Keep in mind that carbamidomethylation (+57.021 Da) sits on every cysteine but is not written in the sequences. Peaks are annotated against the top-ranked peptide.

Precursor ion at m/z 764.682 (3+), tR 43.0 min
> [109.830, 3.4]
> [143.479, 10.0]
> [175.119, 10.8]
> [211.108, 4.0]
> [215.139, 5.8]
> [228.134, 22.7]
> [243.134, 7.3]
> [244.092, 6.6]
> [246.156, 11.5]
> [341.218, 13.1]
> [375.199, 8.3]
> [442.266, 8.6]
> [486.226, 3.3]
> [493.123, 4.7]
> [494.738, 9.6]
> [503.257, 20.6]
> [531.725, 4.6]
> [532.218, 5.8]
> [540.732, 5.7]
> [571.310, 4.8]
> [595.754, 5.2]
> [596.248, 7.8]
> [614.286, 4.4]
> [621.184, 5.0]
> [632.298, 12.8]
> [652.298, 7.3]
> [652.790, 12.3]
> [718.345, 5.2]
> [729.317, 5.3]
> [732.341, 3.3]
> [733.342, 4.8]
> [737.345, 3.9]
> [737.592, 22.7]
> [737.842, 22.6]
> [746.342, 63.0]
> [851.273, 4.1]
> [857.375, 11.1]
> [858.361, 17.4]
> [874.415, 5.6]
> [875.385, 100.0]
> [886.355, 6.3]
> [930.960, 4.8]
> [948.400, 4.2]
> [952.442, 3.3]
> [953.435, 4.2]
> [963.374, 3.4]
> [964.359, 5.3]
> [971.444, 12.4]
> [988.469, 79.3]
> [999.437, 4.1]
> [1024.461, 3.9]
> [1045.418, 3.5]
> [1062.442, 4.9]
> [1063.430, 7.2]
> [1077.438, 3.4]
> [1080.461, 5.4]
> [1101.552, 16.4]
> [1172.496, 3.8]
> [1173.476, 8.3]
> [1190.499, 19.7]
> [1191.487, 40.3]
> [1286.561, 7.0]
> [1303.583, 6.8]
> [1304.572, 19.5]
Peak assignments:
875.385  y7
988.469  y8
746.342  y6
1191.487  b10
228.134  b2
503.257  y4
1304.572  b11
858.361  y7-NH3
1101.552  y9
341.218  b3
632.298  y5
971.444  y8-NH3
246.156  y2
857.375  y7-H2O
175.119  y1
494.738  y8^2
442.266  b4
1173.476  b10-H2O
375.199  y3
243.134  LE internal
1063.430  b9
1286.561  b11-H2O
244.092  DQ internal
215.139  LT internal
729.317  y6-NH3
718.345  b6
571.310  b5
493.123  M[Oxidation]DDD internal
614.286  y5-H2O
948.400  b8
211.108  b2-NH3
1045.418  b9-H2O
486.226  y4-NH3
Candidates:
* VQLTQ[Deamidated]M[Oxidation]DDDQLLENEQEAR - near certain
Formula: C92H150N26O40S | Matched intensity: 72% | Species: Caenorhabditis elegans | Measured neutral mass: 2291.024 Da | Residues the ladder does not order: V1-Q2

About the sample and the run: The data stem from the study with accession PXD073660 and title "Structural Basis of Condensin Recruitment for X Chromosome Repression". organism=Caenorhabditis elegans. Sample conditions: treatment: BS3 cross-linking; dose: 0.5 mM BS3; extract: in-gel trypsin digest of cross-linked bands. Protein cleavage by trypsin. The experiment used Orbitrap Ascend as its mass spectrometer.